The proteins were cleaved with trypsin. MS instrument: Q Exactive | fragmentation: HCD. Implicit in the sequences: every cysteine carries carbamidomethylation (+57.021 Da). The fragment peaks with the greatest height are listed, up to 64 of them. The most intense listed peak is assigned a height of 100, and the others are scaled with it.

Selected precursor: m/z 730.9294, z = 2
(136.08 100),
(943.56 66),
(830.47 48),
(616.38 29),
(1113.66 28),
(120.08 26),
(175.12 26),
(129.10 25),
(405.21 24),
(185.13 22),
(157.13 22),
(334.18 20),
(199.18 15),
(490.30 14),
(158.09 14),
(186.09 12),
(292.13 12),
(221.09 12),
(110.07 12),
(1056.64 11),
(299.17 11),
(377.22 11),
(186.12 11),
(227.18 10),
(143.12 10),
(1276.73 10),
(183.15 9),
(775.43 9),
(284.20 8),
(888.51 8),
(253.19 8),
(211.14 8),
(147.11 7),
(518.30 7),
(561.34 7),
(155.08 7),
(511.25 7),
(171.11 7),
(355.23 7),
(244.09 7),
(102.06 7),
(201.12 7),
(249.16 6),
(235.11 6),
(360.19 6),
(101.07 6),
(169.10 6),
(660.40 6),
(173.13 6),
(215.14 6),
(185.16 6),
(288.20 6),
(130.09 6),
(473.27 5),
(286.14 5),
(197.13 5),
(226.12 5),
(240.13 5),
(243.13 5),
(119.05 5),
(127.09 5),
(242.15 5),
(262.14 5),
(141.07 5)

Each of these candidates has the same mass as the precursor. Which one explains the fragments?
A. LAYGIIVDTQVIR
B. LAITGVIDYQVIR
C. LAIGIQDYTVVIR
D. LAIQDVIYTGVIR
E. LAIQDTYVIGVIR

Chosen: A (LAYGIIVDTQVIR).

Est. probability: 99%
Peaks accounted for:
* 101.07 = immonium Q
* 136.08 = immonium Y
* 143.12 = int. GI-28
* 157.13 = a2
* 158.09 = y1-17
* 171.11 = int. GI
* 175.12 = y1
* 185.13 = b2
* 199.18 = int. II-28
* 221.09 = int. YG
* 227.18 = int. II
* 235.11 = int. AY
* 284.20 = int. GII
* 288.20 = y2
* 292.13 = int. AYG
* 334.18 = int. YGI
* 377.22 = a4
* 405.21 = b4
* 490.30 = a5
* 518.30 = b5
* 616.38 = y5
* 830.47 = y7
* 943.56 = y8
* 1056.64 = y9
* 1113.66 = y10
* 1276.73 = y11